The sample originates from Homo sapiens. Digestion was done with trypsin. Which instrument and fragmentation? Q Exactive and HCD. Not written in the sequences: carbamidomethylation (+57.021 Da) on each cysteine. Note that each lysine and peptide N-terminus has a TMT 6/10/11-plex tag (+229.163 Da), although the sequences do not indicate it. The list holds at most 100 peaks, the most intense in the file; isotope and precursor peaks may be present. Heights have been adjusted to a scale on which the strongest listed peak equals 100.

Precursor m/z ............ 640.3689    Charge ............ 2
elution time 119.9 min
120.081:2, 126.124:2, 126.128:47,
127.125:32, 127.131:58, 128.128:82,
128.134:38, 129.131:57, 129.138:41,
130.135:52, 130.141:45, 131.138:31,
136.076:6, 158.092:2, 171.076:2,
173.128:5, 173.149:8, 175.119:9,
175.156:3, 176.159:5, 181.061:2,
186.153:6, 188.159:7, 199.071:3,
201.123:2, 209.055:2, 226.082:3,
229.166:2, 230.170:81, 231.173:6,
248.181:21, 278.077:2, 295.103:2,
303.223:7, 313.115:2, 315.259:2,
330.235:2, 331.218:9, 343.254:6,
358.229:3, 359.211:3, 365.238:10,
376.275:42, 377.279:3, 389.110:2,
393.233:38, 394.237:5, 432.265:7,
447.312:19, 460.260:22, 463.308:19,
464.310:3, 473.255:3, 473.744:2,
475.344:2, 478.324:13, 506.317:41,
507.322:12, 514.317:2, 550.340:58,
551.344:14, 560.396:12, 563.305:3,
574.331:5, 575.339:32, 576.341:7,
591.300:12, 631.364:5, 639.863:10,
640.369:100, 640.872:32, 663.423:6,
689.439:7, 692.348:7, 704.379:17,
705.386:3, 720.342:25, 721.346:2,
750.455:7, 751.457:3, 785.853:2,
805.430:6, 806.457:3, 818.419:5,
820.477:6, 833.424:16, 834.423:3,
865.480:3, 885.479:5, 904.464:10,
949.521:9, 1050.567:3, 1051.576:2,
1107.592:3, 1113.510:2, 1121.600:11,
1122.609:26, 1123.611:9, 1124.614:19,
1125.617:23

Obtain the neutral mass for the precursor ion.
Applying (m/z − 1.00728) × 2 yields 1278.723 Da.

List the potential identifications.
TEMEIAK (confident)

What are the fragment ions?
376.275 (y1); 447.312 (y2); 560.396 (y3); 689.439 (y4); 820.477 (y5); 949.521 (y6); 331.218 (b1); 460.260 (b2); 591.300 (b3); 720.342 (b4); 833.424 (b5); 904.464 (b6); 303.223 (a1); 432.265 (a2); 563.305 (a3); 692.348 (a4); 805.430 (a5); 631.364 (p-H2O++); 640.369 (p++); 230.170 (intact tag); 126.124 (reporter ion); 126.128 (reporter ion); 127.125 (reporter ion); 127.131 (reporter ion); 128.128 (reporter ion); 128.134 (reporter ion); 129.131 (reporter ion); 129.138 (reporter ion); 130.135 (reporter ion); 130.141 (reporter ion); 131.138 (reporter ion); 231.173 (intact tag isotope); 377.279 (y1 isotope); 640.872 (p++ isotope); 721.346 (b4 isotope); 834.423 (b5 isotope)

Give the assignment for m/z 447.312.
The annotation at m/z 447.312 is y2, which stands for the last 2 residues (AK), charge 1+.

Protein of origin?
Leiomodin-1 (LMOD1, P29536), residues 433 to 439.

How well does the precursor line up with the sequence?
The mass error is -2.1 ppm, as the calculated m/z is 640.3702.

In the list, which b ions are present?
b1, b2, b3, b4, b5 and b6.